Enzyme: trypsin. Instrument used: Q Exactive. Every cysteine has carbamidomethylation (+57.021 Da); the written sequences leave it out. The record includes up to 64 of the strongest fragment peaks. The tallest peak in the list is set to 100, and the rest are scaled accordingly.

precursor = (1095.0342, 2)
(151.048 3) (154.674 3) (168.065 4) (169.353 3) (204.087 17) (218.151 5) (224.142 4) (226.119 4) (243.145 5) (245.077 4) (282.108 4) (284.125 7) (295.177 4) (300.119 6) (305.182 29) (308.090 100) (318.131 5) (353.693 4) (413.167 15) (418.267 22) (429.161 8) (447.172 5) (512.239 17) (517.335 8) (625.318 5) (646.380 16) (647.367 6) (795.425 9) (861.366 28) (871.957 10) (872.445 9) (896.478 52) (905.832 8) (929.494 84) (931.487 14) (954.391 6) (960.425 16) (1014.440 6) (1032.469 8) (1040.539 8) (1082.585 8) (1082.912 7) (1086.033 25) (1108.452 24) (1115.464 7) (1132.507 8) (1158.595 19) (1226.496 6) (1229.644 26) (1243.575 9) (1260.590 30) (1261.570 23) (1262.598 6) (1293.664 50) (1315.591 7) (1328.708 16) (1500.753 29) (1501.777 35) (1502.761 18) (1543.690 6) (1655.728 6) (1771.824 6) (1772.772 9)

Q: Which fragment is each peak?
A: {"y2": 218.151, "internal-QP": 226.119, "internal-NK": 243.145, "internal-DE": 245.077, "internal-PAD": 284.125, "b3-H2O": 300.119, "y3": 305.182, "b3": 318.131, "internal-PADE": 413.167, "y4": 418.267, "b4-H2O": 429.161, "b4": 447.172, "internal-PADEV": 512.239, "y5": 517.335, "internal-PADEVI": 625.318, "y6": 646.380, "b8": 861.366, "y17++": 871.957, "y9": 929.494, "b9": 960.425, "b10-NH3": 1014.440, "y10-NH3": 1040.539, "precursor-H2O++": 1086.033, "b11": 1132.507, "y11": 1158.595, "y12": 1229.644, "b12": 1260.590, "y13": 1328.708, "y15": 1500.753, "b15": 1543.690, "b16-NH3": 1655.728, "b17": 1771.824}

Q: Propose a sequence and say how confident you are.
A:
- [Acetyl]-SSTENKGDVATQPADEVISAK | 0.99

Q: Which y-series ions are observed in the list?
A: y2, y3, y4, y5, y6, y9, y11, y12, y13, y15 and y17.